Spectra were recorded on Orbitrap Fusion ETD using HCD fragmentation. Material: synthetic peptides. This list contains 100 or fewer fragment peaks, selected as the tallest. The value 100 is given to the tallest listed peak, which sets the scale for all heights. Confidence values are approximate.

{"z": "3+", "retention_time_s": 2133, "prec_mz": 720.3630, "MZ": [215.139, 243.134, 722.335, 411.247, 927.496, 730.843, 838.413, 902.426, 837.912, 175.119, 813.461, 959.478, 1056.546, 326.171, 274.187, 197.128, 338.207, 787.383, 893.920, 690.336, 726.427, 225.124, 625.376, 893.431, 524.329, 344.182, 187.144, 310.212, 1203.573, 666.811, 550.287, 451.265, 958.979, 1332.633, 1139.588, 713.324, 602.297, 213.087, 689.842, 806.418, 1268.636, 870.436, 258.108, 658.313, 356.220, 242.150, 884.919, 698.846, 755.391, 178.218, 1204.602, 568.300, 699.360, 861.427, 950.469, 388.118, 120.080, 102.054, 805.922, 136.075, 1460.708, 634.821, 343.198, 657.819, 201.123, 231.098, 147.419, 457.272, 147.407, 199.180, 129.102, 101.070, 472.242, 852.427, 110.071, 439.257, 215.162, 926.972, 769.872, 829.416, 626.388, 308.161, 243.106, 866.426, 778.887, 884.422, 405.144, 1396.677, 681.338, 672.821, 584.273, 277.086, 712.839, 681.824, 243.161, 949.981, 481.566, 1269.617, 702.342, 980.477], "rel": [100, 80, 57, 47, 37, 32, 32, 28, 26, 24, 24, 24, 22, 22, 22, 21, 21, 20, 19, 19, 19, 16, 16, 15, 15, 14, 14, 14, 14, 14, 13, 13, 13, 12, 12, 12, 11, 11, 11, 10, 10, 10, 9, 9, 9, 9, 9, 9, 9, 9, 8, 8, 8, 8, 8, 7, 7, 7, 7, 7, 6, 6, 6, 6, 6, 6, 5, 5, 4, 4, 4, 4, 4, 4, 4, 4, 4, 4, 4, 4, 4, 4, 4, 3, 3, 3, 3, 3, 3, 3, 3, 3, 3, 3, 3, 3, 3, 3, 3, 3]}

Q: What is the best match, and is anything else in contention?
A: {"ELIETIQEM[Oxidation]ENSTTLHVR": 0.99}

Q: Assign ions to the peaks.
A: 175.119 y1+; 274.187 y2+; 411.247 y3+; 524.329 y4+; 625.376 y5+; 726.427 y6+; 813.461 y7+; 927.496 y8+; 1056.546 y9+; 1203.573 y10+; 602.297 y10++; 1332.633 y11+; 666.811 y11++; 730.843 y12++; 787.383 y13++; 837.912 y14++; 902.426 y15++; 958.979 y16++; 243.134 b2+; 356.220 b3+; 1139.588 y10-CH4SO+; 1268.636 y11-CH4SO+; 634.821 y11-CH4SO++; 657.819 y11-H2O++; 658.313 y11-NH3++; 1396.677 y12-CH4SO+; 698.846 y12-CH4SO++; 722.335 y12-NH3++; 755.391 y13-CH4SO++; 778.887 y13-NH3++; 805.922 y14-CH4SO++; 870.436 y15-CH4SO++; 893.431 y15-H2O++; 893.920 y15-NH3++; 926.972 y16-CH4SO++; 949.981 y16-H2O++; 950.469 y16-NH3++; 225.124 b2-H2O+; 338.207 b3-H2O+; 568.300 b5-H2O+; 102.054 a1+; 215.139 a2+; 213.087 int ET-H2O; 231.098 int ET; 242.150 int IQ; 258.108 int QE; 277.086 int EM[Oxidation]; 326.171 int IET-H2O; 343.198 int TIQ; 344.182 int IET; 405.144 int QEM[Oxidation]; 451.265 int TLHV; 457.272 int LIET; 472.242 int ETIQ; 101.070 immonium Q; 110.071 immonium H; 626.388 y5+ M+1; 699.360 y12-CH4SO++ M+1; 806.418 y14-CH4SO++ M+1; 838.413 y14++ M+1; 959.478 y16++ M+1

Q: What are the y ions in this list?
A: y1, y2, y3, y4, y5, y6, y7, y8, y9, y10, y11, y12, y13, y14, y15 and y16.

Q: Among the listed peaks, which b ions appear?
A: b2 and b3.